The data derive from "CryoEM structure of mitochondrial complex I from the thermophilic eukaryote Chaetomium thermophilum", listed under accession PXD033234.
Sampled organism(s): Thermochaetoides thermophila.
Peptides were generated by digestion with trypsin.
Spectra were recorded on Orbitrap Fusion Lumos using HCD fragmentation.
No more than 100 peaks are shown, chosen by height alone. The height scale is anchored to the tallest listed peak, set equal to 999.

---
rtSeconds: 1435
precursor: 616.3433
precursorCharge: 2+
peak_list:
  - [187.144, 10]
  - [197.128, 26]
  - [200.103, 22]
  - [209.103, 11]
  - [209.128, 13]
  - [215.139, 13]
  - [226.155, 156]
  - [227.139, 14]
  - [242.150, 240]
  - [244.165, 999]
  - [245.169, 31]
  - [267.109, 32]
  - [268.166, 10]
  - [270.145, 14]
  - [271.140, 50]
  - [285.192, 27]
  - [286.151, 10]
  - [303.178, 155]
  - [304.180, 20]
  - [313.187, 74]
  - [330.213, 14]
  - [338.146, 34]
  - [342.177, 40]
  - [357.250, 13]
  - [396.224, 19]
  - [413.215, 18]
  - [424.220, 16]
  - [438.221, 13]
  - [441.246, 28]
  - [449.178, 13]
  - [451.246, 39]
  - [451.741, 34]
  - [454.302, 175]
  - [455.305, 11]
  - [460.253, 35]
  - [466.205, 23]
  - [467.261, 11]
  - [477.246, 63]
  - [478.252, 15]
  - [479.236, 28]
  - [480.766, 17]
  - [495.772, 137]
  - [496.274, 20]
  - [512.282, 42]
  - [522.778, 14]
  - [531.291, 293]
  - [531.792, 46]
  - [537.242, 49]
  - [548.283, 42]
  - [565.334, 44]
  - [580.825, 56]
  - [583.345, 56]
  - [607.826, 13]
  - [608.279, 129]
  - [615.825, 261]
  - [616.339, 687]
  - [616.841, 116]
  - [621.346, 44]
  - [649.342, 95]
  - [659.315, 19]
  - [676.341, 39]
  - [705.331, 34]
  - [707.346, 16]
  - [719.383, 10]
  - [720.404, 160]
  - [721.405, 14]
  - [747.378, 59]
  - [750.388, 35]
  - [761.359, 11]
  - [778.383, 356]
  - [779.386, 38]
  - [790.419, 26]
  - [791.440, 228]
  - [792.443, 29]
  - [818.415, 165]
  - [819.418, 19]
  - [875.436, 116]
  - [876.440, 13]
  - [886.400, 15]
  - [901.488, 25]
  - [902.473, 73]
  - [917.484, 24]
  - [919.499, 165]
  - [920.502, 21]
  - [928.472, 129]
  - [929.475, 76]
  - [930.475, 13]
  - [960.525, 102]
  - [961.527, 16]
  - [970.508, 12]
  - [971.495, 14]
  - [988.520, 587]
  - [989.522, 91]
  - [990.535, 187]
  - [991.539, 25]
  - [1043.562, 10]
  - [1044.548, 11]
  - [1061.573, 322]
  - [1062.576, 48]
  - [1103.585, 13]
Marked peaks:
y2	244.165
y3	357.250
y4	454.302
y5	583.345
y6	720.404
y7	791.440
y7^2	396.224
y8	919.499
y8^2	460.253
y9	990.535
y9^2	495.772
y10	1061.573
y10^2	531.291
y11^2	580.825
b3	242.150
b4	313.187
b5	441.246
b6	512.282
b7	649.342
b8	778.383
b9	875.436
b9^2	438.221
b10	988.520
y2-18	226.155
y2-17	227.139
y5-18	565.334
y8-18	901.488
y8-17	902.473
y8-18^2	451.246
y8-17^2	451.741
y10-18	1043.562
y10-17	1044.548
y10-17^2	522.778
b5-17	424.220
b8-17	761.359
b10-18	970.508
b10-17	971.495
a4	285.192
a7	621.346
a8	750.388
a10	960.525
p-17^2	607.826
p^2	616.339
internal AQ	200.103
internal AH	209.103
internal HE	267.109
internal AAQ	271.140
internal AHE	338.146
internal AAQA	342.177
internal QAHE	466.205
internal HEPI	477.246
y2+i	245.169
y4+i	455.305
internal HEPI+i	478.252
y9^2+i	496.274
y10^2+i	531.792
p^2+i	616.841
y6+i	721.405
b8+i	779.386
y7+i	792.443
b9+i	876.440
y8+i	920.502
a10+i	961.527
b10+i	989.522
y9+i	991.539
y10+i	1062.576
Assignment: AVAAQAHEPIPK
Conf.: 0.99
Other contenders: n/a
Molecular formula: C55H90N16O16
Calculated monoisotopic mass: 1230.6721 Da
Cleavages seen: 10 of 11
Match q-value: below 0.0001
Protein match: G protein beta subunit-like protein (CTHT_0026600, G0S6L1)
Protein positions: 46-57
Species: Chaetomium thermophilum
Precursor neutral mass: 1230.672 Da
Order not shown by the fragments: P11-K12